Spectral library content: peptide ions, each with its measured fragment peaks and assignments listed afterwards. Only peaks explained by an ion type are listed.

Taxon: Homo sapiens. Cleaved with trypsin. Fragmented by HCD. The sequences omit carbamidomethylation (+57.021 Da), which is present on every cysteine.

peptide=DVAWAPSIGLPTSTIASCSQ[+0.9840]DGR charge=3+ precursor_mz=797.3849
159.093	77	imm W
171.114	12	int. VA
187.109	75	a2
215.104	66	b2
230.131	17	int. AW-CO
232.142	86	y2
258.125	41	int. AW
268.131	14	b3-H2O
286.142	59	b3
329.160	11	y3-H2O
347.169	16	y3
355.201	16	int. PSIG
468.285	17	int. PSIGL
472.222	28	b4
515.265	16	a5
543.260	51	b5
723.278	35	y6
810.309	79	y7
881.347	100	y8
994.427	20	y9
1380.619	28	y13
Posterior probability: 99%

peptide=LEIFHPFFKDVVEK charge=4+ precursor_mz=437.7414
102.055	18	imm E
110.072	84	imm H
120.081	80	imm F
129.102	83	y1-H2O
130.086	26	y1-NH3
147.113	35	y1
215.139	100	a2
217.133	20	int. PF-CO
243.134	31	b2
245.128	16	int. PF
257.139	20	int. FH-CO
258.145	25	y2-H2O
276.153	20	y2
285.134	66	int. FH
375.224	16	y3
398.218	15	int. IFH
474.292	13	y4
506.278	10	y8^2
554.805	52	y9^2
589.320	36	y5
614.329	18	y10-H2O^2
623.333	19	y10^2
635.317	12	int. PFFKD
717.413	14	y6
864.477	15	y7
1011.546	11	y8
1108.602	38	y9
Posterior probability: 99%

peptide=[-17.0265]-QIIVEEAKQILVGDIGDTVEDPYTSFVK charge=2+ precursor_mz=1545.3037
120.081	6	imm F
129.102	23	y1-H2O
136.076	5	imm Y
200.140	8	int. AK
229.118	25	int. VE
246.181	11	y2
259.093	8	int. EE
310.213	8	a3
330.129	6	int. EEA
338.208	37	b3
342.202	7	int. IVE
344.161	9	int. PYT-H2O
358.161	26	int. VEE
362.170	13	int. PYT
409.281	16	a4
437.276	44	b4
480.281	9	y4
566.319	21	b5
581.329	13	y5
596.271	13	int. PYTSF
695.366	14	b6
766.401	9	b7
823.435	7	y7-H2O
841.445	100	y7
956.481	7	y8
1004.537	15	b9-H2O
1022.553	25	b9
1085.513	8	y9
1135.624	8	b10
1285.619	6	y11
Posterior probability: 99%